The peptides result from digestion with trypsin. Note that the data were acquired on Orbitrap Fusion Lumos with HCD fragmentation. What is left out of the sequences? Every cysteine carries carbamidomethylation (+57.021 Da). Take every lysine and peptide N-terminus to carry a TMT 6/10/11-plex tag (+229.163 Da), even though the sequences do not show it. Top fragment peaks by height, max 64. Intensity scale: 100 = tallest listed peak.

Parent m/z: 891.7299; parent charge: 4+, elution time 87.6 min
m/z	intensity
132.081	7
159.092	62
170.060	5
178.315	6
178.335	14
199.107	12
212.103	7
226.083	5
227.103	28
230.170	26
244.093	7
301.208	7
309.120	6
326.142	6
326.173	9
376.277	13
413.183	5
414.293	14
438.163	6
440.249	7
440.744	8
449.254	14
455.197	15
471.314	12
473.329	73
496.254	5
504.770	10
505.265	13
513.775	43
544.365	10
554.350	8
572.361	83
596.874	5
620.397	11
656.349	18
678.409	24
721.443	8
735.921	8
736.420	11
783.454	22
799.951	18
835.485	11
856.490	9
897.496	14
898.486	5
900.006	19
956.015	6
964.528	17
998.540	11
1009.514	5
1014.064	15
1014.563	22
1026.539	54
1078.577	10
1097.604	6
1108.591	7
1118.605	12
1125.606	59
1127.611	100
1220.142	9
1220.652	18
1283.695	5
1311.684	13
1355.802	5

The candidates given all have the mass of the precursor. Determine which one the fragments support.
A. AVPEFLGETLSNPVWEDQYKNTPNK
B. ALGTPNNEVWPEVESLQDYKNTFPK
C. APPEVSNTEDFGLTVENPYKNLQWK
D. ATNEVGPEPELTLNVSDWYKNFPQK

The answer is B.

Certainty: almost certain, 99%
Fragment ions:
* 159.092 = immonium W
* 199.107 = int(TP)
* 212.103 = int(PN)
* 226.083 = int(NE-18)
* 227.103 = int(PE)
* 230.170 = tag ion
* 244.093 = int(NE)
* 301.208 = b1
* 326.142 = int(PNN)
* 326.173 = int(PEV)
* 376.277 = y1
* 413.183 = int(WPE)
* 414.293 = b2
* 471.314 = b3
* 473.329 = y2
* 544.365 = a4
* 554.350 = b4-18
* 572.361 = b4
* 596.874 = y6^2
* 620.397 = y3
* 678.409 = y7^2
* 721.443 = y4
* 735.921 = y8^2
* 736.420 = int(YKNT)
* 783.454 = b6
* 799.951 = y9^2
* 835.485 = y5
* 856.490 = y10^2
* 897.496 = b7
* 900.006 = y11^2
* 956.015 = y12-17^2
* 964.528 = y12^2
* 998.540 = a8
* 1009.514 = b8-17
* 1014.064 = y13^2
* 1014.563 = y13^2 13C
* 1026.539 = b8
* 1078.577 = y14^2
* 1108.591 = b9-17
* 1118.605 = y15-17^2
* 1125.606 = b9
* 1220.142 = y16^2
* 1220.652 = y16^2 13C
* 1283.695 = a10
* 1311.684 = b10
* 1355.802 = y7